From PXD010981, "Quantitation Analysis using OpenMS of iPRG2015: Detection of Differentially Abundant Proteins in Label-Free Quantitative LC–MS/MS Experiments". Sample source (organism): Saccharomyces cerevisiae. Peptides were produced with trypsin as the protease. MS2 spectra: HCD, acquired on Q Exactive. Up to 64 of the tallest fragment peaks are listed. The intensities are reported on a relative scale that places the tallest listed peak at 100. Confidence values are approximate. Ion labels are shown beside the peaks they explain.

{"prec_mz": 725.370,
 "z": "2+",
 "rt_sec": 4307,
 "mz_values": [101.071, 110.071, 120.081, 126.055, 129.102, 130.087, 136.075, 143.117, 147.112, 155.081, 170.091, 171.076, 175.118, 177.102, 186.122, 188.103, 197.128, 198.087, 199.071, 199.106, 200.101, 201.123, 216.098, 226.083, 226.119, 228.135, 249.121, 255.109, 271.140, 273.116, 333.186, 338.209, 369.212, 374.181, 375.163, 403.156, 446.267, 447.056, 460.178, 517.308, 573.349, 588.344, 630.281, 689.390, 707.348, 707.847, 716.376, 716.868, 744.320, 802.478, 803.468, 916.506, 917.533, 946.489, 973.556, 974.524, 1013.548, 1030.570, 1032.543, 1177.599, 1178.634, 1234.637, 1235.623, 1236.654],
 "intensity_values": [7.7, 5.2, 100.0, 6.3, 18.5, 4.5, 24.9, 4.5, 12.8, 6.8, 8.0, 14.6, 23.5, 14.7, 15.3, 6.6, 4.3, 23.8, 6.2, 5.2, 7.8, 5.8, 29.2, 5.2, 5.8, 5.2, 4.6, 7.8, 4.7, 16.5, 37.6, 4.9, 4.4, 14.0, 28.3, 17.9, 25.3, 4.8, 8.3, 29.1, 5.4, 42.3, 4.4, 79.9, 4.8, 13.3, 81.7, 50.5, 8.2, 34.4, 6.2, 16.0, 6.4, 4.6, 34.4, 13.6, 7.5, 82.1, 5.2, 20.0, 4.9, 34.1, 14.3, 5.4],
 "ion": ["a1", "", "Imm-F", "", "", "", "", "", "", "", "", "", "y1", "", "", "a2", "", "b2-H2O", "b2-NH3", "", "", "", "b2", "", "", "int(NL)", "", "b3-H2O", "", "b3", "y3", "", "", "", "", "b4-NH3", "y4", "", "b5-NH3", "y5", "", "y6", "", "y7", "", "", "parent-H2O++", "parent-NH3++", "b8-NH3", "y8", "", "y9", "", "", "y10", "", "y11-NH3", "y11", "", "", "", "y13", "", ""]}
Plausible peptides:
  QSGFGGNLTAALGTR (highly likely)
Modifications: none | Formula: C61H100N20O21 | Monoisotopic mass: 1448.7372 Da | Matched intensity: 70% | Order taken from the database: Q1-S2, G13-T14